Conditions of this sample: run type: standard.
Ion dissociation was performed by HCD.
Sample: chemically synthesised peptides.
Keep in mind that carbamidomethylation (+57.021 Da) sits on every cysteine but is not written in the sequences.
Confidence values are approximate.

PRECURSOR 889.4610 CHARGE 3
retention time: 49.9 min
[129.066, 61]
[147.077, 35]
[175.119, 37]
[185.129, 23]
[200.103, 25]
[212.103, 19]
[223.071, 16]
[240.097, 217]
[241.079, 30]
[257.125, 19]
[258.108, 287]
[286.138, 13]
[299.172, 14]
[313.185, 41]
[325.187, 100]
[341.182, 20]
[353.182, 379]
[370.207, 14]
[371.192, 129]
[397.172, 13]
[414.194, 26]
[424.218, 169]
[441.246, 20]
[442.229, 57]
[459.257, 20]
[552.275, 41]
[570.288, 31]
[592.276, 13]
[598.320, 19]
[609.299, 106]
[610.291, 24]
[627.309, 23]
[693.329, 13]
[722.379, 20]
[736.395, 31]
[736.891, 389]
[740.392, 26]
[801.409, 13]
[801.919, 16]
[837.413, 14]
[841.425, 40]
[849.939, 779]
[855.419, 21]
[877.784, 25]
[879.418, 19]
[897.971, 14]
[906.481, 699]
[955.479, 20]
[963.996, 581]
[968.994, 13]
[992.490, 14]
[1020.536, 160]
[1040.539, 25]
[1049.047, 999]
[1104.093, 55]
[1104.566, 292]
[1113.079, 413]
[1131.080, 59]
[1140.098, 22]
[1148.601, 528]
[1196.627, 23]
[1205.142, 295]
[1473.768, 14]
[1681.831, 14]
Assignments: y1 at 175.12 | y5 at 693.33 | y6 at 879.42 | y7 at 992.49 | y11^2+ at 736.89 | y12^2+ at 801.41 | y13^2+ at 849.94 | y14^2+ at 906.48 | y15^2+ at 964.00 | y16^2+ at 1020.54 | y17^2+ at 1049.05 | y18^2+ at 1113.08 | y19^2+ at 1148.60 | y20^2+ at 1205.14 | b2 at 258.11 | b3 at 371.19 | b4 at 442.23 | b5 at 570.29 | b6 at 627.31 | b7 at 740.39 | b8 at 855.42 | y13-NH3 at 1681.83 | y13-NH3^2+ at 841.43 | y14-NH3^2+ at 897.97 | y15-NH3^2+ at 955.48 | y17-NH3^2+ at 1040.54 | y18-NH3^2+ at 1104.57 | y20-NH3^2+ at 1196.63 | b2-H2O at 240.10 | b2-NH3 at 241.08 | b3-H2O at 353.18 | b4-H2O at 424.22 | b5-H2O at 552.28 | b6-H2O at 609.30 | b7-H2O at 722.38 | b8-H2O at 837.41 | int. LA at 185.13 | int. AQ at 200.10 | int. AQG at 257.13 | int. GID at 286.14 | int. QGI at 299.17 | int. QLA at 313.19 | int. LAQG at 370.21 | int. QLAQ at 441.25
Candidate: EQLAQGIDIPEPRVQIWFQNER
Estimated confidence: confident, 99%
Mods: none | Elemental formula: C119H184N34O36 | Monoisotopic mass: 2665.3612 Da | Matched intensity: 92% | Measured neutral mass: 2665.361 Da | Stretches of unproven order: E1-Q2, P12-Q15, F18-E21